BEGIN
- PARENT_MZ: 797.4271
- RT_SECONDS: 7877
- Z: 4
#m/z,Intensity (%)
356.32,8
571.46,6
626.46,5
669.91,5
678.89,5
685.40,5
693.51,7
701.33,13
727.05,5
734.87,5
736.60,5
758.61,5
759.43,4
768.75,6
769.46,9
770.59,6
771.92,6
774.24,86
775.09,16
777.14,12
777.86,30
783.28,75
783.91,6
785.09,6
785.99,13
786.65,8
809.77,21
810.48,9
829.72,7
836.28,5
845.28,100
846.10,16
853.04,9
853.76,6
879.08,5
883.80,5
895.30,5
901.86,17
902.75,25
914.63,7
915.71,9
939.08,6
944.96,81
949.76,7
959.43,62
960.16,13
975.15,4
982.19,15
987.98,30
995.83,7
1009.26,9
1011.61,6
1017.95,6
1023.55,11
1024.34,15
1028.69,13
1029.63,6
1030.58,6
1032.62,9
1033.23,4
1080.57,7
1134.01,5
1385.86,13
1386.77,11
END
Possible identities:
1. LLEPTFGGVNLEDIAAPNC(+57.02)FIIEERLKK | strong
PTMs: carbamidomethylation on C19
Theoretical neutral mass: 3185.6795 Da
Source protein: Bifunctional malic/malolactic enzyme (ytsJ, O34962)
Protein's organism: Bacillus subtilis
Measured neutral mass: 3185.679 Da
Order not shown by the fragments: P4-G7, G8-V9, N10-L11, P17-I21, I22-K28
Marked peaks:
| m/z | ion |
|---|---|
| 845.28 | y14^2+ |
| 774.24 | y12^2+ |
| 944.96 | y25^3+ |
| 959.43 | y16^2+ |
| 987.98 | y26^3+ |
| 809.77 | y13^2+ |
| 901.86 | y15^2+ |
| 1385.86 | b13 |
| 1028.69 | b10 or y8 |
| 1386.77 | b13 isotope |
| 1023.55 | y17^2+ |
| 915.71 | y7 |
| 356.32 | b3 |
| 914.63 | b9 |
| 1011.61 | b10-17 |
| 758.61 | b7 |

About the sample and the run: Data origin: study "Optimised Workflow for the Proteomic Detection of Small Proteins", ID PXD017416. The sample comes from Bacillus subtilis subsp. subtilis str. 168. Sample conditions: strain: 168 trp+; material: cells; extract: Lys-C digest; method: LTQ Orbitrap Elite, CID. Fragmentation was carried out by CID. MS2 resolution: low (0.5 m/z tolerance).